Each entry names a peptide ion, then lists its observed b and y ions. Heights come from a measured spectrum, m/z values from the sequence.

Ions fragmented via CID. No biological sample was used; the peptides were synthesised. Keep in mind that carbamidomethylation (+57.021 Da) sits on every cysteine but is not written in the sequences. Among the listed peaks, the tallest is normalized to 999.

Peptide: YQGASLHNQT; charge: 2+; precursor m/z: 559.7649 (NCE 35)
248.124 10 y2
292.129 440 b2
349.151 80 b3
350.175 10 y6++
362.167 30 y3
420.188 70 b4
436.206 30 b8++
478.233 90 y9++
499.226 200 y4
500.236 519 b9++
507.220 20 b5
612.310 60 y5
620.304 20 b6
699.342 210 y6
757.363 60 b7
770.379 60 y7
827.401 999 y8
871.406 50 b8
999.464 20 b9

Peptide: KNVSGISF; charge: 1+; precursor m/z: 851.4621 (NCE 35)
243.145 10 b2
253.118 20 y2
342.214 120 b3
366.202 10 y3
429.246 80 b4
486.267 90 b5
510.256 40 y5
599.351 999 b6
609.324 90 y6
686.383 519 b7
723.367 70 y7

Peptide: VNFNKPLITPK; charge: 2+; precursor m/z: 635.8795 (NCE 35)
214.119 130 b2
244.166 360 y2
302.166 20 b5++
345.213 350 y3
361.187 80 b3
407.235 20 b7++
455.790 70 y8++
458.297 90 y4
475.230 80 b4
514.300 20 b9++
529.324 789 y9++
562.827 20 b10++
571.381 60 y5
586.345 699 y10++
603.325 70 b5
668.434 999 y6
796.529 280 y7
813.462 50 b7
910.572 390 y8
926.546 340 b8
1027.594 599 b9
1057.641 270 y9
1124.646 10 b10
1171.683 10 y10

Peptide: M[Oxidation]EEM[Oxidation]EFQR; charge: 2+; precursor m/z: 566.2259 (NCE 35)
175.119 272 y1
277.085 272 b2
303.178 272 y2
363.666 91 y5++
406.128 182 b3
428.187 91 y6++
450.246 454 y3
492.708 999 y7++
553.163 454 b4
579.289 272 y4
682.206 91 b5
726.324 363 y5
855.367 454 y6
957.333 91 b7

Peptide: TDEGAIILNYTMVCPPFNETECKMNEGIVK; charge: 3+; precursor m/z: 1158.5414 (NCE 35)
416.287 30 y4
474.183 40 b5
545.329 20 y5
587.267 90 b6
604.294 20 y10++
659.372 50 y6
700.351 50 b7
719.339 60 y12++
776.361 60 y13++
790.413 60 y7
813.435 70 b8
849.895 70 y14++
898.421 50 y15++
918.508 70 y8
927.478 80 b9
946.948 999 y16++
1026.963 490 y17++
1076.497 440 y18++
1078.538 80 y9
1090.542 160 b10
1142.017 360 y19++
1191.589 30 b11
1192.541 320 y20++
1207.581 60 y10
1274.073 360 y21++
1308.629 70 y11
1322.630 130 b12
1331.094 649 y22++
1342.606 20 b23++
1387.636 669 y23++
1408.126 50 b24++
1421.698 130 b13
1437.671 60 y12
1444.178 290 y24++
1465.147 80 b25++
1500.721 70 y25++
1529.669 40 b26++
1536.239 60 y26++
1551.714 70 y13
1558.179 40 b27++
1564.750 50 y27++
1581.729 140 b14
1614.721 50 b28++
1629.271 30 y28++
1664.256 40 b29++
1686.785 20 y29++
1698.783 20 y14
1795.835 30 y15
1892.888 30 y16

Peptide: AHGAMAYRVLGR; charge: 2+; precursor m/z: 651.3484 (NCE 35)
209.103 839 b2
232.140 120 y2
266.125 440 b3
337.162 320 b4
345.224 240 y3
429.706 80 b8++
444.293 480 y4
468.202 320 b5
479.240 160 b9++
483.271 120 y8++
518.790 80 y9++
535.782 240 b10++
539.240 280 b6
547.300 999 y10++
564.293 120 b11++
600.394 280 y5
615.830 759 y11++
702.303 160 b7
763.457 160 y6
834.494 240 y7
858.404 320 b8
957.472 200 b9
965.535 200 y8
1036.572 80 y9
1070.556 240 b10
1093.594 360 y10
1127.578 719 b11

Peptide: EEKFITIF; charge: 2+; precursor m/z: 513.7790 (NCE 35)
166.086 999 y1
279.170 302 y2
380.218 320 y3
387.187 19 b3
431.239 641 b7++
493.302 57 y4
640.370 57 y5
647.340 75 b5
748.388 226 b6
768.465 75 y6
861.472 547 b7

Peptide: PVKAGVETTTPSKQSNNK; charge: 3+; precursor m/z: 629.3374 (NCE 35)
197.128 30 b2
325.223 40 b3
396.261 50 b4
442.248 20 b9++
451.738 160 y8++
453.282 30 b5
462.231 30 y4
502.262 40 y9++
552.350 60 b6
590.289 40 y5
603.310 80 y11++
648.862 20 b13++
667.831 70 y12++
681.393 30 b7
712.891 10 b14++
717.365 40 y13++
718.384 30 y6
745.876 380 y14++
756.407 30 b15++
781.394 629 y15++
782.441 190 b8
805.416 30 y7
813.428 40 b16++
845.442 999 y16++
870.450 80 b17++
883.488 20 b9
894.976 110 y17++
902.469 220 y8
984.536 50 b10
1003.517 30 y9
1104.564 10 y10

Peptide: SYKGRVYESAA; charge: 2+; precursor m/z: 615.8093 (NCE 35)
248.124 20 y3
251.103 30 b2
377.167 10 y4
427.730 20 b7++
490.762 410 y9++
492.251 220 b8++
535.767 270 b9++
540.230 50 y5
571.285 999 b10++
572.293 60 y10++
592.320 110 b5
691.389 80 b6
795.400 10 y7
852.421 290 y8
854.452 140 b7
980.516 120 y9
983.495 130 b8
1070.526 20 b9

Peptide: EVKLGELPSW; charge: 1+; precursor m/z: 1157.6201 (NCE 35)
389.182 162 y3
470.297 118 b4
502.266 103 y4
527.319 44 b5
656.361 118 b6
688.330 29 y6
769.445 999 b7
801.414 176 y7
866.498 44 b8
929.509 338 y8
953.530 191 b9
1028.578 235 y9

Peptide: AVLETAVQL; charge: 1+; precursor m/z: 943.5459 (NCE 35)
413.239 10 b4
514.287 70 b5
531.314 40 y5
585.324 420 b6
660.356 30 y6
684.393 999 b7
773.440 70 y7
812.451 579 b8

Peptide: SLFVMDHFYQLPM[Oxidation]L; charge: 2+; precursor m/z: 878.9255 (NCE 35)
279.137 20 y2
376.190 559 y3
489.274 130 y4
617.333 50 y5
634.792 10 b10++
691.334 20 b11++
705.333 10 y11++
739.860 20 b12++
778.867 20 y12++
780.396 30 y6
813.378 160 b13++
835.409 30 y13++
977.455 20 b8
1140.518 120 b9
1179.550 10 y9
1268.577 220 b10
1381.661 999 b11